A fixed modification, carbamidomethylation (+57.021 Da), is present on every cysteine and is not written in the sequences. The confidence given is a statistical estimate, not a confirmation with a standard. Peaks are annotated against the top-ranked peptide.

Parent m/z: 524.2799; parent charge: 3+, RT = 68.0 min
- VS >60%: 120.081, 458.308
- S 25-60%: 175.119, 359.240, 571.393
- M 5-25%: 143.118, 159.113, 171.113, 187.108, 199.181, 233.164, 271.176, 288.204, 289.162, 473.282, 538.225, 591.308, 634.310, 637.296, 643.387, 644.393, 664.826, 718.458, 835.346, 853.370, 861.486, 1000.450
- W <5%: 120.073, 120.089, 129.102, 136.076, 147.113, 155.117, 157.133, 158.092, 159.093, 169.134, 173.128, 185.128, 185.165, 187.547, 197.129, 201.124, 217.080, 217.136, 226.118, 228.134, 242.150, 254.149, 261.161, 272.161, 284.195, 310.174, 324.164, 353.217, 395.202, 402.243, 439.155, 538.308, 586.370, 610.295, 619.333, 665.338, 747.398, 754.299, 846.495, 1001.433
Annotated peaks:
175.12 y1
288.20 y2
359.24 y3
458.31 y4
571.39 y5
718.46 y6
538.23 b5
637.30 b6
853.37 b8
1000.45 b9
158.09 y1-NH3
271.18 y2-NH3
129.10 a2
143.12 internal VA-CO
157.13 internal AL-CO
159.11 internal VS-CO
171.11 internal VA
185.13 internal AL
187.11 internal VS
217.08 internal SE
233.16 internal FL-CO
261.16 internal FL
284.20 internal LVA
439.16 internal GEHD
120.08 immonium F
First choice: VGEHDVSEFLVALR (prob. 99%)
Chemical formula: C70H111N19O22
Monoisotopic mass: 1569.8151 Da
Matched intensity: 68%
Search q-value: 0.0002
Protein: Tyrosine recombinase XerD (xerD, P9WF33)
Position in protein: 51-64
Taxon: Mycobacterium tuberculosis
Neutral mass: 1569.818 Da

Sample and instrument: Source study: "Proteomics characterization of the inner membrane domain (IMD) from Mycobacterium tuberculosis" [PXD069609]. Organism(s): Mycobacterium tuberculosis TBR27. The sample: material: inner membrane domain fraction; medium: Middlebrook 7H9 with OADC. The protease used was trypsin. MS used: Q Exactive.